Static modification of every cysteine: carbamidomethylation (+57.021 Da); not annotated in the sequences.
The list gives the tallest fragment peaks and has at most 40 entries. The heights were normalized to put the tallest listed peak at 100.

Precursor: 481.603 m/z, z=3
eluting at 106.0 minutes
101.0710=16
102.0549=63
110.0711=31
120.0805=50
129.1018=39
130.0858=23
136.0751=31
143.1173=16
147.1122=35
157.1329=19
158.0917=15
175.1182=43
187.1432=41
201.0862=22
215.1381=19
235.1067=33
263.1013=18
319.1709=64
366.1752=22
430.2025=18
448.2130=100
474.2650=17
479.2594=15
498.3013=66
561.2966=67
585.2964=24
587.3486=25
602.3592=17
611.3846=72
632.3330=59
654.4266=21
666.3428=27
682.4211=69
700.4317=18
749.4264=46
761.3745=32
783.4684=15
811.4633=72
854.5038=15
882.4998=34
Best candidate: RLVELAEALESGR
Assignment confidence: 0.99
Modifications: none | Calculated monoisotopic mass: 1441.7889 Da | Cleavages seen: 8 of 12 | From protein: Zgc:152830 (zgc:152830, A0A671U9K6) | Position in protein: 165-177 | Measured neutral mass: 1441.787 Da | Residues whose order the peaks leave open: R1-E4, S11-G12
Fragment annotation:
101.0710=16 [?]
102.0549=63 [Imm-E]
110.0711=31 [?]
120.0805=50 [?]
129.1018=39 [?]
130.0858=23 [?]
136.0751=31 [?]
143.1173=16 [?]
147.1122=35 [?]
157.1329=19 [?]
158.0917=15 [y1-NH3]
175.1182=43 [y1]
187.1432=41 [?]
201.0862=22 [internal-AE]
215.1381=19 [?]
235.1067=33 [?]
263.1013=18 [?]
319.1709=64 [y3]
366.1752=22 [?]
430.2025=18 [y4-H2O]
448.2130=100 [y4]
474.2650=17 [?]
479.2594=15 [?]
498.3013=66 [b4]
561.2966=67 [y5]
585.2964=24 [?]
587.3486=25 [?]
602.3592=17 [?]
611.3846=72 [b5]
632.3330=59 [y6]
654.4266=21 [a6]
666.3428=27 [?]
682.4211=69 [b6]
700.4317=18 [?]
749.4264=46 [?]
761.3745=32 [y7]
783.4684=15 [a7]
811.4633=72 [b7]
854.5038=15 [a8]
882.4998=34 [b8]

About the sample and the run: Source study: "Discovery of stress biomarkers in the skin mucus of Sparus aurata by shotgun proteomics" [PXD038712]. The sample is from Sparus aurata. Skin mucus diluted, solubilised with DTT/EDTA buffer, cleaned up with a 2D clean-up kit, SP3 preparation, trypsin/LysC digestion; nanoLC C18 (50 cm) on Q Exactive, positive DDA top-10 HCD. Sample details: material: skin mucus; treatment: hypoxia. Cleaved with trypsin. What were the spectra measured on? Q Exactive.